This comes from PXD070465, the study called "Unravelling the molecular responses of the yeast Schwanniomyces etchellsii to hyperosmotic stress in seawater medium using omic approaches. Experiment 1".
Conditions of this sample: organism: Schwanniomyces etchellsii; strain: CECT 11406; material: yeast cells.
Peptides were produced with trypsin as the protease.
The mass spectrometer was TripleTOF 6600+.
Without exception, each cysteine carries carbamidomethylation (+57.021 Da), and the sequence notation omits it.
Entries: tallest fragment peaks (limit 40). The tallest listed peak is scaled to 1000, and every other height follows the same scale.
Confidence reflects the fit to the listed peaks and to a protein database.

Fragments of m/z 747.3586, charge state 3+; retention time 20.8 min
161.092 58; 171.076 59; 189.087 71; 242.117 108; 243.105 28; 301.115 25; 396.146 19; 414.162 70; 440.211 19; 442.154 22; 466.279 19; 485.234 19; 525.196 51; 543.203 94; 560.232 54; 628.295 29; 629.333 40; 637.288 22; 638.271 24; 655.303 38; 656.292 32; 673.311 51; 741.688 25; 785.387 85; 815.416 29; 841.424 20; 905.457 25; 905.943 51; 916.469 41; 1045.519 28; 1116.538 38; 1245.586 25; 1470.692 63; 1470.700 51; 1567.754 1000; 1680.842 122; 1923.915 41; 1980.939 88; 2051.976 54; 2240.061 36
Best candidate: TSAGNELPPQEAETWYYKR (confidence 0.99)
Modifications: none
Elemental formula: C100H146N26O33
Calculated monoisotopic mass: 2239.0546 Da
Intensity explained: 84%
Bond coverage: 14 of 18
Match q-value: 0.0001
Order not fixed by the main ion series: T1-S2, P9-Q10, Y17-R19
Fragment matches: a2 (161.092), b2-18 (171.076), b2 (189.087), b3-18 (242.117), int. GNE (301.115), b5-17 (414.162), y3 (466.279), b6-17 (543.203), b6 (560.232), y4 (629.333), b7-18 (655.303), b7-17 (656.292), b7 (673.311), precursor-17^3 (741.688), y5 (815.416), y14^2 (905.457), y6 (916.469), y7 (1045.519), y8 (1116.538), y9 (1245.586), y11 (1470.700), y12 (1567.754), y13 (1680.842), y15 (1923.915), y16 (1980.939), y17 (2051.976), precursor (2240.061)